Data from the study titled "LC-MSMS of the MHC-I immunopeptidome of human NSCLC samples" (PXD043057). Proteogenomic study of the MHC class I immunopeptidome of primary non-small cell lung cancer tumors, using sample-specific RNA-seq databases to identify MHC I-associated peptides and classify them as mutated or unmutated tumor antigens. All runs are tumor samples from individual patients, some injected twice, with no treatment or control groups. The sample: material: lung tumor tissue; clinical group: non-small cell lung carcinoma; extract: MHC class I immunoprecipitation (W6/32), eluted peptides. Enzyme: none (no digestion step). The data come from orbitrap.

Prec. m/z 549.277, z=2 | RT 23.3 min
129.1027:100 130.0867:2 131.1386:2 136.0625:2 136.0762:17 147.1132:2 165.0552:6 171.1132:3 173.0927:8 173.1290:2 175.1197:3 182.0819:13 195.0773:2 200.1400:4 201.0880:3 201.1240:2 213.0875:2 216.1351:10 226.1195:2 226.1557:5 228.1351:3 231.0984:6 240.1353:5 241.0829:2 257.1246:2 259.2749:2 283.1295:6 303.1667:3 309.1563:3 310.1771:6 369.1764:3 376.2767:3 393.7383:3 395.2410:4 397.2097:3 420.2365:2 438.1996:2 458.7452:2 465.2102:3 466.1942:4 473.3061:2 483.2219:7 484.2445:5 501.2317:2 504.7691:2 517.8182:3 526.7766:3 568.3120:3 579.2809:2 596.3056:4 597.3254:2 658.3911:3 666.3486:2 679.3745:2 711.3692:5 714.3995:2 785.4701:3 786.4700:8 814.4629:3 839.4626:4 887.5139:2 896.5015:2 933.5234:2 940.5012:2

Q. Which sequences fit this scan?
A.
  EEKNISSKY: 99%

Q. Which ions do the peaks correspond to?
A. 182.0819 y1, 310.1771 y2, 397.2097 y3, 484.2445 y4, 597.3254 y5, 711.3692 y6, 839.4626 y7, 420.2365 y7++, 501.2317 b4, 458.7452 b8++, 241.0829 b2-H2O, 369.1764 b3-H2O, 483.2219 b4-H2O, 596.3056 b5-H2O, 231.0984 a2, 303.1667 int SSK, 136.0762 immonium Y